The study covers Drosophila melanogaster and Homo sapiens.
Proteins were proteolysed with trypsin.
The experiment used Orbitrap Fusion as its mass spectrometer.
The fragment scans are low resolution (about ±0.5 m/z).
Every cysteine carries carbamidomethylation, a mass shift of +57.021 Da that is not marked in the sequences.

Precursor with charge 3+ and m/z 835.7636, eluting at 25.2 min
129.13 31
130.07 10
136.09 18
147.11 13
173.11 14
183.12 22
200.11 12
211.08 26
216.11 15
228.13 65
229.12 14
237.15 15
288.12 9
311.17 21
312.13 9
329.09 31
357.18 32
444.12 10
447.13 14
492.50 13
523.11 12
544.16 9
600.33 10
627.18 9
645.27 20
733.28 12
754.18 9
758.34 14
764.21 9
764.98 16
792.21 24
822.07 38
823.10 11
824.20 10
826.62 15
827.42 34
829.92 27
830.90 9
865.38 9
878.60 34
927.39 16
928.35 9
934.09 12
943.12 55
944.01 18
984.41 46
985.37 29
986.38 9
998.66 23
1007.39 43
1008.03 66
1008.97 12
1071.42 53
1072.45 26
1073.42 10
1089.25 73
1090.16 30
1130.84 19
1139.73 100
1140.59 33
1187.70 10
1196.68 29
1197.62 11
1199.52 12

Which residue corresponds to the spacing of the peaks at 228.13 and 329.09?
The separation is 100.96, consistent with threonine (T) at residue mass 101.05.

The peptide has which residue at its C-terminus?
Lysine, symbol K.

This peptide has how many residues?
Length: 22 residues.

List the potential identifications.
INTYEEIDNTLKSPEISSNPIK, almost certain

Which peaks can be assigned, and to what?
129.13 → y1-H2O
136.09 → Y immonium
147.11 → y1
200.11 → a2
211.08 → b2-NH3
228.13 → b2
311.17 → b3-H2O or b5++
329.09 → b3
357.18 → y3
444.12 → y8++
600.33 → y11++
627.18 → y6-H2O
645.27 → y6
733.28 → b6-NH3
758.34 → y7
764.21 → y14++
822.07 → y15++
829.92 → prec-H2O+++
865.38 → b15-H2O++
878.60 → y16++
934.09 → y17-H2O++
943.12 → y17++
984.41 → y9
985.37 → y9 isotope
1007.39 → y18++
1071.42 → y10
1072.45 → y10 isotope
1089.25 → y19++
1139.73 → y20++
1187.70 → y21-H2O++
1196.68 → y21++
1199.52 → y11

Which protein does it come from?
Serrate RNA effector molecule homolog (Ars2, Q9V9K7, Drosophila melanogaster), residues 447 to 468; number of other genes with the same peptide: 1.

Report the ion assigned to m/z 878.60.
The ion at m/z 878.60 is y16++, corresponding to the last 16 residues (IDNTLKSPEISSNPIK), charge 2+.